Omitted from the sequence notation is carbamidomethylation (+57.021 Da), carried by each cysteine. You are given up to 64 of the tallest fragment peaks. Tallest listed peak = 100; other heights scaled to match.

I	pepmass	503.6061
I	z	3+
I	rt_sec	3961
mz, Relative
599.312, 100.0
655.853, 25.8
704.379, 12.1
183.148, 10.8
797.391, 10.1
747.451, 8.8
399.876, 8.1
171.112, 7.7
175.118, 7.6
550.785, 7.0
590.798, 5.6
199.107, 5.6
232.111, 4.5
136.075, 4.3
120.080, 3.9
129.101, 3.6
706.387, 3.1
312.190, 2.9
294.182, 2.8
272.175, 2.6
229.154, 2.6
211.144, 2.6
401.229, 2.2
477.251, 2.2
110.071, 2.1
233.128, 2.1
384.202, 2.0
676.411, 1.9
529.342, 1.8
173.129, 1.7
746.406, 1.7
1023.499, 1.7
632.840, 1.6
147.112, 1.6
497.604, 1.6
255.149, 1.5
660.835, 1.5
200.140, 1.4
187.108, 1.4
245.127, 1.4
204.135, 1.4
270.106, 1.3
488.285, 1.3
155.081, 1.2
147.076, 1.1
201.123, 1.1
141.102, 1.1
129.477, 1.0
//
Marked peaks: y1 +R (175.118), y7 (797.391), y8(2+) +R (477.251), y9(2+) +F (550.785), y10(2+) +P (599.312), y10(3+) (399.876), y11(2+) +L (655.853), y12(2+) +P (704.379), b2 +TP (199.107), b3 +L (312.190), y10-NH3(2+) (590.798), b3-H2O (294.182), a2 (171.112), precursor-H2O(3+) (497.604), int(PG) (155.081), int(PL-CO) (183.148), int(PL) (211.144), int(PF) (245.127), int(PFR) (401.229), F immonium (120.080), Y immonium (136.075)
Best match: TPLPFRPGGFTYR
Estimated confidence: confident
Elemental formula: C72H105N19O17 | Theoretical neutral mass: 1507.7936 Da | Precursor error: +1.9 ppm | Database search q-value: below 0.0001 | Protein: Lipase (TGME49_262400, S8F4M1) | Location: 571-583 | Residues whose order the peaks leave open: P7-Y12

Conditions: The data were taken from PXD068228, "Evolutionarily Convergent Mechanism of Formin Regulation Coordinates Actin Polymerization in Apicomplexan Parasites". The sample originates from Toxoplasma gondii ME49. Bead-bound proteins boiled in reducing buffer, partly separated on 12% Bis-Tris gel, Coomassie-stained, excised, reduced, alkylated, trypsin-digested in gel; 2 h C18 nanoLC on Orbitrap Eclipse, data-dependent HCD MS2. Experimental condition: strain: ME49; extract: in-gel tryptic digest. Protease: trypsin. The mass spectrometer used for acquisition was Orbitrap Eclipse.